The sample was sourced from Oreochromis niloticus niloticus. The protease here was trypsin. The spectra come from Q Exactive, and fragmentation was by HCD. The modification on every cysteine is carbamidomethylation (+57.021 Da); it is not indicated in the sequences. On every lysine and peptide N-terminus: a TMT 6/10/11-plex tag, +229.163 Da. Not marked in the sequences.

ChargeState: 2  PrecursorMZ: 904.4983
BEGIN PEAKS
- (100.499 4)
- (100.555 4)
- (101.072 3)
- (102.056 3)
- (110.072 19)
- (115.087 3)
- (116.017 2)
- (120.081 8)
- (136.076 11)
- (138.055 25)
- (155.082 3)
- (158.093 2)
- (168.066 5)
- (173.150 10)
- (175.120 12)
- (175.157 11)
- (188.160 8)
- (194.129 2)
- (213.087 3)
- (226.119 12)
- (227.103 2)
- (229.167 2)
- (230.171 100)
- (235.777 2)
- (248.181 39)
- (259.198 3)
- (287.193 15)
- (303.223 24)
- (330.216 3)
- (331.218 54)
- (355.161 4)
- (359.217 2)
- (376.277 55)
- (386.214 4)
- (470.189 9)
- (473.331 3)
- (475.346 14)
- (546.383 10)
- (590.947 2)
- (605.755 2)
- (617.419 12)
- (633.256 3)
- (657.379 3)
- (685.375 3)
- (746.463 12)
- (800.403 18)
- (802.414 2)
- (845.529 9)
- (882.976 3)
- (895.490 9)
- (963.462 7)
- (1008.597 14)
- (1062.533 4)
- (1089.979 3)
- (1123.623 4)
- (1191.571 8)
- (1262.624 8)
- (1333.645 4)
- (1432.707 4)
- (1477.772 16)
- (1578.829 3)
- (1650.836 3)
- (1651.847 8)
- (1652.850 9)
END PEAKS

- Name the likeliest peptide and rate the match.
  {"TPQEDYVEAAVK": "99%"}

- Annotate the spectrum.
  y1 at 376.277; y2 at 475.346; y3 at 546.383; y4 at 617.419; y5 at 746.463; y6 at 845.529; y7 at 1008.597; y8 at 1123.623; y11 at 1477.772; b1 at 331.218; b4 at 685.375; b5 at 800.403; b6 at 963.462; b7 at 1062.533; b8 at 1191.571; b9 at 1262.624; b10 at 1333.645; b11 at 1432.707; a1 at 303.223; a4 at 657.379; p-H2O^2+ at 895.490; int(PQ) at 226.119; int(PQE) at 355.161; int(PQED) at 470.189; int(PQEDY) at 633.256; immonium Q at 101.072; immonium E at 102.056; immonium Y at 136.076; cleaved tag at 230.171

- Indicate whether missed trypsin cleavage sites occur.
  None were missed.

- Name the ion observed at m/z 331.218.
  The ion b1 gives the peak at m/z 331.218; it corresponds to the first residue (T), charge 1+.

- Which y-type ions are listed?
  y1, y2, y3, y4, y5, y6, y7, y8 and y11.